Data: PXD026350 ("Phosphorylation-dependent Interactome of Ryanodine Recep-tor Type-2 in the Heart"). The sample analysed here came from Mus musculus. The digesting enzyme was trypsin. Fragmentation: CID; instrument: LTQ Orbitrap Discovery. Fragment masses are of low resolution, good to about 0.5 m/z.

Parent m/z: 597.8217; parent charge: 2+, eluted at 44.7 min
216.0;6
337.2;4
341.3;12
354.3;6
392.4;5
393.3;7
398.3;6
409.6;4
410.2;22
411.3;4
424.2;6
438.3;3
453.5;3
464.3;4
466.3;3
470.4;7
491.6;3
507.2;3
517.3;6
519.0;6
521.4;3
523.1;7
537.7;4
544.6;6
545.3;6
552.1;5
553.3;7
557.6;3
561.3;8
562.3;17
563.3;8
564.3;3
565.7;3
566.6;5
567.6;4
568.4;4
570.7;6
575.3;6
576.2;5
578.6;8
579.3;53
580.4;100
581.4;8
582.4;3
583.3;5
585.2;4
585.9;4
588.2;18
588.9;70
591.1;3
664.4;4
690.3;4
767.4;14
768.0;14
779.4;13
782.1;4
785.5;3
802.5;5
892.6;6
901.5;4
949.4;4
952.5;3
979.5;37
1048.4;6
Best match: [Carbamidomethyl]-SASIDSLAFVK
How sure: weak, 40%
Neutral mass: 1193.629 Da
Fragment annotation: precursor-H2O(2+) (588.9); y9 (979.5); y7 (779.4); y3 (393.3); b4-H2O (398.3); b2 (216.0); y8 (892.6); b8 (802.5); y4 (464.3); y6 (664.4); b9 (949.4)